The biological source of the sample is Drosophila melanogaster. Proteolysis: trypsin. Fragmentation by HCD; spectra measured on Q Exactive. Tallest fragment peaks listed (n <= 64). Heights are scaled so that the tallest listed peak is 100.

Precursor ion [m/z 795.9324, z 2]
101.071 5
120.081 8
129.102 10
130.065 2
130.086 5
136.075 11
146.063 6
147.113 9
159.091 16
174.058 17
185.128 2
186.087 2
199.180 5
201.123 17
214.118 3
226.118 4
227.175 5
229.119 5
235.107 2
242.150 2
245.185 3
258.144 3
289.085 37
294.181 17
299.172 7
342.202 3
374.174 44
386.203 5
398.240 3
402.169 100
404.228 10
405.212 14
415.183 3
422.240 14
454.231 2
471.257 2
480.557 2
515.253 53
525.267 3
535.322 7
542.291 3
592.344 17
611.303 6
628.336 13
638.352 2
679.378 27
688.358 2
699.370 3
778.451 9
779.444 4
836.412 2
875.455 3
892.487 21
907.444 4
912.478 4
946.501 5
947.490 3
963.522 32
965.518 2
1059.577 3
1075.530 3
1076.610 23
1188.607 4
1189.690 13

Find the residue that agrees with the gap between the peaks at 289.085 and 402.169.
The residue matching the gap of 113.084 is leucine or isoleucine (L/I), residue mass 113.084.

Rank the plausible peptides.
(ac)-MDILLANVSGLQFK (prob. 99%)

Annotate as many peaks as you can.
101.071 is imm. Q | 120.081 is imm. F | 129.102 is y1-H2O | 130.086 is y1-NH3 | 146.063 is a1 | 147.113 is y1 | 174.058 is b1 | 185.128 is int LA | 186.087 is int AN | 199.180 is int IL-CO | 201.123 is int DI-CO | 214.118 is int NV | 227.175 is int IL | 229.119 is int DI | 242.150 is int LQ | 258.144 is int SGL | 289.085 is b2 | 294.181 is y2 | 299.172 is int LAN | 342.202 is int DIL | 374.174 is a3 | 386.203 is int SGLQ | 398.240 is int LANV | 402.169 is b3 | 404.228 is y3-H2O | 405.212 is y3-NH3 | 422.240 is y3 | 515.253 is b4 | 535.322 is y4 | 592.344 is y5 | 628.336 is b5 | 679.378 is y6 | 699.370 is b6 | 778.451 is y7 | 875.455 is y8-NH3 | 892.487 is y8 | 912.478 is b8 | 946.501 is y9-NH3 | 963.522 is y9 | 1059.577 is y10-NH3 | 1076.610 is y10 | 1189.690 is y11

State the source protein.
Cleavage and polyadenylation specificity factor subunit 4 (Clp, Q9VPT8), residues 1 to 14.

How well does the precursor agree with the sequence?
Referenced to the computed m/z of 795.9316, the error is +1.0 ppm.

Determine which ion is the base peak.
m/z 402.169 is due to b3, that is, the first 3 residues (MDI), charge 1+.